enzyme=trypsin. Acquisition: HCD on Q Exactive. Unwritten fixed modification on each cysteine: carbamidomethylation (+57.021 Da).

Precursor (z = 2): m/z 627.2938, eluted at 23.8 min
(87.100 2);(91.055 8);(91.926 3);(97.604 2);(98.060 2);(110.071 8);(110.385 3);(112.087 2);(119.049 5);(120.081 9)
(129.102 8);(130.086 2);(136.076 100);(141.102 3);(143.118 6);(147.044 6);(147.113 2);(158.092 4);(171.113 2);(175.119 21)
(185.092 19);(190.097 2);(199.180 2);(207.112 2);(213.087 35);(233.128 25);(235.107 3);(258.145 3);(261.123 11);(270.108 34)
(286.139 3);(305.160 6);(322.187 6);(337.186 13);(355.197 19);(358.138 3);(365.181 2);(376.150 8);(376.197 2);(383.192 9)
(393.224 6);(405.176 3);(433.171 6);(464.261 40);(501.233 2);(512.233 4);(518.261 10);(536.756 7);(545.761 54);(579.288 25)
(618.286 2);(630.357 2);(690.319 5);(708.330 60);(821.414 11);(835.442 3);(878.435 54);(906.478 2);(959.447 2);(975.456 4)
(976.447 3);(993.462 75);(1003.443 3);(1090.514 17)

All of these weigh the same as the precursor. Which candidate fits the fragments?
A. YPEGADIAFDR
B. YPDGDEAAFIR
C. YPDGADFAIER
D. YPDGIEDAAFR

It is D, YPDGIEDAAFR.

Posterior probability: 99%
Interpreted peaks: immonium R-NH3 112.087 | immonium F 120.081 | immonium Y 136.076 | internal GI-CO 143.118 | y1-NH3 158.092 | internal GI 171.113 | y1 175.119 | internal PD-CO 185.092 | internal PD 213.087 | a2 233.128 | b2 261.123 | internal PDG 270.108 | internal DGI 286.139 | y2-NH3 305.160 | y2 322.187 | b3-H2O 358.138 | b3 376.150 | y3-NH3 376.197 | internal PDGI 383.192 | y3 393.224 | a4 405.176 | b4 433.171 | y4 464.261 | internal PDGIE 512.233 | y10-H2O 2+ 536.756 | y10 2+ 545.761 | y5 579.288 | precursor-H2O 2+ 618.286 | y6-H2O 690.319 | y6 708.330 | y7 821.414 | y8 878.435 | y9-H2O 975.456 | y9 993.462 | y10 1090.514